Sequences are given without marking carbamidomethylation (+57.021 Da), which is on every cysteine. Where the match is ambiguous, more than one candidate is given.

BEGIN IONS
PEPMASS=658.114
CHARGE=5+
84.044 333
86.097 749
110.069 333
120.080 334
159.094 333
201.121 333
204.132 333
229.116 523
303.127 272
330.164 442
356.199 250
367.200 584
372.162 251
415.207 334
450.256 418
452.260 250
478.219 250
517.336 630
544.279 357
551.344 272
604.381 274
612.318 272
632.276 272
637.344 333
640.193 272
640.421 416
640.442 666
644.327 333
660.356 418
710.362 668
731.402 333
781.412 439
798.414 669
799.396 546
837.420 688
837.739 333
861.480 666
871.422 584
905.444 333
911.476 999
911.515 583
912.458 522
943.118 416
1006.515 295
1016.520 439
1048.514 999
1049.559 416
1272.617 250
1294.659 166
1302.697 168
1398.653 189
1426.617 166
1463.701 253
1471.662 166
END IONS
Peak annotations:
* 911.48 = y7+
* 1048.51 = y8+ +H
* 1272.62 = y10+ +SH
* 710.36 = y11++ +F
* 229.12 = b2+ +LD
* 330.16 = b3+ +T
* 201.12 = a2+
* 372.16 = int. FSH
* 84.04 = imm. Q-NH3
* 86.10 = imm. L/I
* 110.07 = imm. H
* 120.08 = imm. F
* 159.09 = imm. W
Peptide call: LDTMNTTCVDRFINWFSHHLSNFQFR
Confidence in the match: 0.60

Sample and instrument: Organism(s): Homo sapiens. The digesting enzyme was trypsin. Instrument of acquisition: TripleTOF 5600.